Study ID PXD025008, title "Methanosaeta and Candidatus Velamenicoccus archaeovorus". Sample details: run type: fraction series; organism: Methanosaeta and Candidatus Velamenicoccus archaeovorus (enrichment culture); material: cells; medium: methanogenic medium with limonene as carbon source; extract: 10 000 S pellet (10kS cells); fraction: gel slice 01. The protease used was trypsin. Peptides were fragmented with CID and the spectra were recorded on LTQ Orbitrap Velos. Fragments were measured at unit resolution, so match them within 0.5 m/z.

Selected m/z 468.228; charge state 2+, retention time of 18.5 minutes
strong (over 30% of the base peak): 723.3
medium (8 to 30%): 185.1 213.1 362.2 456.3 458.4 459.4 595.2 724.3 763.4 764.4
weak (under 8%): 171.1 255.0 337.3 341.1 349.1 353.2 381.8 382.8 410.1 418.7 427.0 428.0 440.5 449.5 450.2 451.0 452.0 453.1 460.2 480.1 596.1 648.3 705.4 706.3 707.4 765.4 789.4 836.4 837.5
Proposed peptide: VLQDMSDK
Conf.: 0.99
Elemental formula: C38H66N10O15S; Theoretical neutral mass: 934.4430 Da; Share of listed intensity explained: 66%; Bond coverage: 6 of 7; Residues the ladder does not order: S6-D7
Ion assignments: 185.1: a2 | 213.1: b2 | 341.1: b3 | 349.1: y3 | 362.2: y6++ | 418.7: y7++ | 456.3: b4 | 480.1: y4 | 595.2: y5 | 596.1: y5 isotope | 705.4: y6-H2O | 706.3: y6-NH3 | 707.4: y6-NH3 isotope | 723.3: y6 | 724.3: y6 isotope | 789.4: b7 | 836.4: y7 | 837.5: y7 isotope